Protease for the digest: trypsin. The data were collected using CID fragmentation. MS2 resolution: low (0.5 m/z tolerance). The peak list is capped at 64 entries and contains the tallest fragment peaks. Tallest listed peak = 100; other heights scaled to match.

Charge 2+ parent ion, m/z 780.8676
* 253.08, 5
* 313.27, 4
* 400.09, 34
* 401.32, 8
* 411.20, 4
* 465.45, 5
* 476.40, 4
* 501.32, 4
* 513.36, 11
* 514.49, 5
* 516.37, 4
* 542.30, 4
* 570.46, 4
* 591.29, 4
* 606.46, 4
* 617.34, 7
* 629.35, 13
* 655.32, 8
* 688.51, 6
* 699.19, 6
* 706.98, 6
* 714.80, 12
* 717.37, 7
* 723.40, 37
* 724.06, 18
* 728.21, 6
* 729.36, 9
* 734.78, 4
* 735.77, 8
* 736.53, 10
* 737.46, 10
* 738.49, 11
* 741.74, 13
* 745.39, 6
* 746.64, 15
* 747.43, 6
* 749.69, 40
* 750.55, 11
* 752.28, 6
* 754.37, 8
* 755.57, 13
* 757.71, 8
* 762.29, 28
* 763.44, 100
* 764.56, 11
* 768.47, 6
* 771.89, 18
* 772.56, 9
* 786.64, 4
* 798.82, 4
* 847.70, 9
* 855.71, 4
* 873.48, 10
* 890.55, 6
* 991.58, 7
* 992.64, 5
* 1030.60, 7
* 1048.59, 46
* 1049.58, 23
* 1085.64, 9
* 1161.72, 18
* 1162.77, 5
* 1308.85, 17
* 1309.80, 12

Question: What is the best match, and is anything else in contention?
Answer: DHFIGTDSPDNSKK (firm)

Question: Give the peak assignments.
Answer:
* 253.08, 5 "b2"
* 313.27, 4 "?"
* 400.09, 34 "b3"
* 401.32, 8 "?"
* 411.20, 4 "?"
* 465.45, 5 "?"
* 476.40, 4 "y4"
* 501.32, 4 "?"
* 513.36, 11 "b4"
* 514.49, 5 "b4 iso1"
* 516.37, 4 "?"
* 542.30, 4 "a5"
* 570.46, 4 "b5"
* 591.29, 4 "?"
* 606.46, 4 "?"
* 617.34, 7 "?"
* 629.35, 13 "?"
* 655.32, 8 "?"
* 688.51, 6 "y6"
* 699.19, 6 "?"
* 706.98, 6 "?"
* 714.80, 12 "?"
* 717.37, 7 "?"
* 723.40, 37 "y13(2+)"
* 724.06, 18 "?"
* 728.21, 6 "?"
* 729.36, 9 "?"
* 734.78, 4 "?"
* 735.77, 8 "?"
* 736.53, 10 "?"
* 737.46, 10 "?"
* 738.49, 11 "?"
* 741.74, 13 "?"
* 745.39, 6 "?"
* 746.64, 15 "?"
* 747.43, 6 "?"
* 749.69, 40 "?"
* 750.55, 11 "?"
* 752.28, 6 "?"
* 754.37, 8 "?"
* 755.57, 13 "?"
* 757.71, 8 "?"
* 762.29, 28 "?"
* 763.44, 100 "?"
* 764.56, 11 "?"
* 768.47, 6 "b7-H2O"
* 771.89, 18 "parent-H2O(2+)"
* 772.56, 9 "?"
* 786.64, 4 "?"
* 798.82, 4 "?"
* 847.70, 9 "?"
* 855.71, 4 "?"
* 873.48, 10 "b8"
* 890.55, 6 "y8"
* 991.58, 7 "y9"
* 992.64, 5 "y9 iso1"
* 1030.60, 7 "y10-H2O"
* 1048.59, 46 "y10"
* 1049.58, 23 "y10 iso1"
* 1085.64, 9 "b10"
* 1161.72, 18 "y11"
* 1162.77, 5 "y11 iso1"
* 1308.85, 17 "y12"
* 1309.80, 12 "y12 iso1"

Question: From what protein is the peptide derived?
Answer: Ig-like domain (Group 3) (SAMN02745229_03264, A0A1M6C3D4, Butyrivibrio fibrisolvens), residues 292 to 305.